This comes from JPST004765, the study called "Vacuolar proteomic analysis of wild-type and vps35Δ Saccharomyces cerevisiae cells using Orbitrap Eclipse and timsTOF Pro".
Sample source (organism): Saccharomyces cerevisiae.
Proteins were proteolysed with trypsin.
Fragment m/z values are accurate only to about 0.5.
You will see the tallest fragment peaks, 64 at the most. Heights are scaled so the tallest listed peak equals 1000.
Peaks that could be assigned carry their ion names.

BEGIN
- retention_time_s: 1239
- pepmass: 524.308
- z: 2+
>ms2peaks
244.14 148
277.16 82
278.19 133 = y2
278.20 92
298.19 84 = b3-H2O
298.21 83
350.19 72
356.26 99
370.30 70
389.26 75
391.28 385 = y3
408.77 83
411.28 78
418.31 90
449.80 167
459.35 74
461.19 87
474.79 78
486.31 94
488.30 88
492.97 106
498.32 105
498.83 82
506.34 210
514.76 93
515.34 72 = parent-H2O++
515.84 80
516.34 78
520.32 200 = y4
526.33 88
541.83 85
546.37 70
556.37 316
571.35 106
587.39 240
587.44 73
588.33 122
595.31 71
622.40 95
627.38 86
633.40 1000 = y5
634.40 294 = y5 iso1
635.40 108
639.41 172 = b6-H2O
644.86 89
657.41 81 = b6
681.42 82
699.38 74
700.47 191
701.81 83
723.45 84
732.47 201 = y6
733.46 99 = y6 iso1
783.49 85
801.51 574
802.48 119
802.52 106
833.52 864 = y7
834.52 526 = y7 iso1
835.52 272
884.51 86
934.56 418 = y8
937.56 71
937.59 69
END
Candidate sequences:
1) ITTVLELMK	very high
Calculated mass: 1046.6046 Da; Share of listed intensity explained: 44%; Bond coverage: 7 of 8; Taxon: Saccharomyces cerevisiae; Measured neutral mass: 1046.601 Da; Order taken from the database: M8-K9